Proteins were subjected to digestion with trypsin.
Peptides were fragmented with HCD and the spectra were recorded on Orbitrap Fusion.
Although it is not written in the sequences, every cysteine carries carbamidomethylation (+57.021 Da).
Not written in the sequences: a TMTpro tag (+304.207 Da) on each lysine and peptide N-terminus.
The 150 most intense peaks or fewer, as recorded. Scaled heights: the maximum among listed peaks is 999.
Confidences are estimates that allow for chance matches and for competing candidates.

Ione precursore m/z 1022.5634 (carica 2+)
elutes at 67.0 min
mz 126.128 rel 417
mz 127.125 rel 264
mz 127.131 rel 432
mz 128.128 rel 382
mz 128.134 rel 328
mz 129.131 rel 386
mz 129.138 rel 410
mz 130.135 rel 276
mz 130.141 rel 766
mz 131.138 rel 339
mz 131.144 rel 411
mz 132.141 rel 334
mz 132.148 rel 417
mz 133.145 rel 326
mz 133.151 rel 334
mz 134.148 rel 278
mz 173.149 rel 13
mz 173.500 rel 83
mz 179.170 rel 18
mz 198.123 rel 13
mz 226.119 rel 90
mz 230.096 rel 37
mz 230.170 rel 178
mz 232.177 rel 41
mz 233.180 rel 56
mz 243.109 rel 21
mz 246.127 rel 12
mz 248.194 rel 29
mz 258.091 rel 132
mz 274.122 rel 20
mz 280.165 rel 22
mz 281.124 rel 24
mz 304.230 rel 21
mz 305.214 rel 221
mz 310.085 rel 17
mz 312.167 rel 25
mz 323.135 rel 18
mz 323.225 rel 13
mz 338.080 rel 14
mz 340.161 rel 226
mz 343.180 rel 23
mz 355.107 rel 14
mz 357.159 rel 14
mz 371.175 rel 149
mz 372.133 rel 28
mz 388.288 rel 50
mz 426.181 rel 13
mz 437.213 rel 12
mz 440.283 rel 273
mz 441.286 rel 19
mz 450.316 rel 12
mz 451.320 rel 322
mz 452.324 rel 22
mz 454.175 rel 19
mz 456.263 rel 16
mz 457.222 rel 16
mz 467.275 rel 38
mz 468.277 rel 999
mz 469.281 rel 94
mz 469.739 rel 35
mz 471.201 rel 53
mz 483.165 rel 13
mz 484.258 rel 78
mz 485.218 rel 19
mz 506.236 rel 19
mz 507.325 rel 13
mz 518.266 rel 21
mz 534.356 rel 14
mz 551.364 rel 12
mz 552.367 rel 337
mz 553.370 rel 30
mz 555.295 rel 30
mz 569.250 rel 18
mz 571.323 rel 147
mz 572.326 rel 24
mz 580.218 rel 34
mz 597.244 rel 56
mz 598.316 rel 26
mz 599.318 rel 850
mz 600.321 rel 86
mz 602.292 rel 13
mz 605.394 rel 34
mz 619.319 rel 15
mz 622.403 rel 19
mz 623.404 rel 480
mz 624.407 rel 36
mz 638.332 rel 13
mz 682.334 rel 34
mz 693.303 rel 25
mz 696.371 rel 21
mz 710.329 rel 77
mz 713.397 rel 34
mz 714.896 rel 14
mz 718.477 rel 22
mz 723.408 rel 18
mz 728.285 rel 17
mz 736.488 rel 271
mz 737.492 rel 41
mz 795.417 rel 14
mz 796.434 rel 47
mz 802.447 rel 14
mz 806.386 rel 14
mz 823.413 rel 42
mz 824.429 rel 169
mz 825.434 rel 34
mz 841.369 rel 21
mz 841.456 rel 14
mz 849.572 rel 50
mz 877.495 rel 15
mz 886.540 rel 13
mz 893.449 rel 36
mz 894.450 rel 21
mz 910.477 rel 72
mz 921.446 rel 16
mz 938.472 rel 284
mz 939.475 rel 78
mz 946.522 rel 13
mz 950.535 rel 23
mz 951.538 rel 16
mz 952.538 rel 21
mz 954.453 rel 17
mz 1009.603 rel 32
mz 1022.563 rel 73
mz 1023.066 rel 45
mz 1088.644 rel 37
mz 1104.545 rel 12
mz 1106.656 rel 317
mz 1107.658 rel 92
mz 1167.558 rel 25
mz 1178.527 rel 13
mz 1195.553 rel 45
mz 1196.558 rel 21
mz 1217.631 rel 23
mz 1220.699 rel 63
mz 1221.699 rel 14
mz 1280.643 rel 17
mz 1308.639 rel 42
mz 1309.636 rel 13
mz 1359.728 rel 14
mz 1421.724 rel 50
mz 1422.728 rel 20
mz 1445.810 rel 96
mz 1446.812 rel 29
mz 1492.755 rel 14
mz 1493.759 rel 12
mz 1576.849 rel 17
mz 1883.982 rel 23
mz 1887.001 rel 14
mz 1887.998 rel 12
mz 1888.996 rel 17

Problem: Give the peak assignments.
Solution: 451.320 y1 +K, 552.367 y2 +T, 623.404 y3 +A, 736.488 y4 +I, 849.572 y5 +I, 1009.603 y6 +C, 1106.656 y7 +P, 1220.699 y8 +N, 1445.810 y10 +PQ, 723.408 y10^2, 1576.849 y11 +M, 468.277 b1 +Y, 599.318 b2 +M, 696.371 b3 +P, 824.429 b4 +Q, 938.472 b5 +N, 1195.553 b7 +PC, 1308.639 b8 +I, 1421.724 b9 +I, 1492.755 b10 +A, 534.356 y2-H2O, 605.394 y3-H2O, 718.477 y4-H2O, 1088.644 y7-H2O, 714.896 y10-NH3^2, 921.446 b5-NH3, 1178.527 b7-NH3, 440.283 a1, 571.323 a2, 796.434 a4, 910.477 a5, 1167.558 a7, 1280.643 a8, 1022.563 precursor^2, 198.123 int PQ-CO, 226.119 int PQ, 230.096 int PC-CO, 243.109 int QN, 246.127 int CI-CO, 258.091 int PC, 274.122 int CI, 340.161 int PQN, 357.159 int MPQ, 371.175 int PCI, 372.133 int NPC, 437.213 int PQNP, 471.201 int MPQN, 484.258 int PCII, 485.218 int NPCI, 555.295 int PCIIA, 597.244 int PQNPC, 710.329 int PQNPCI, 305.214 intact tag, 126.128 reporter ion, 127.125 reporter ion, 127.131 reporter ion, 128.128 reporter ion, 128.134 reporter ion, 129.131 reporter ion, 129.138 reporter ion, 130.135 reporter ion, 130.141 reporter ion, 131.138 reporter ion, 131.144 reporter ion, 132.141 reporter ion, 132.148 reporter ion, 133.145 reporter ion, 133.151 reporter ion, 134.148 reporter ion, 441.286 a1+i, 452.324 y1+i, 469.281 b1+i, 553.370 y2+i, 572.326 a2+i, 600.321 b2+i, 624.407 y3+i, 737.492 y4+i, 825.434 b4+i, 939.475 b5+i, 1023.066 precursor^2+i, 1107.658 y7+i, 1196.558 b7+i, 1221.699 y8+i, 1309.636 b8+i, 1422.728 b9+i, 1446.812 y10+i, 1493.759 b10+i

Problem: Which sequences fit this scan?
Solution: YMPQNPCIIATK
Reliability: 99%

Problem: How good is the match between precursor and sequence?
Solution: Calculated m/z: 1022.5644; error: -1.0 ppm.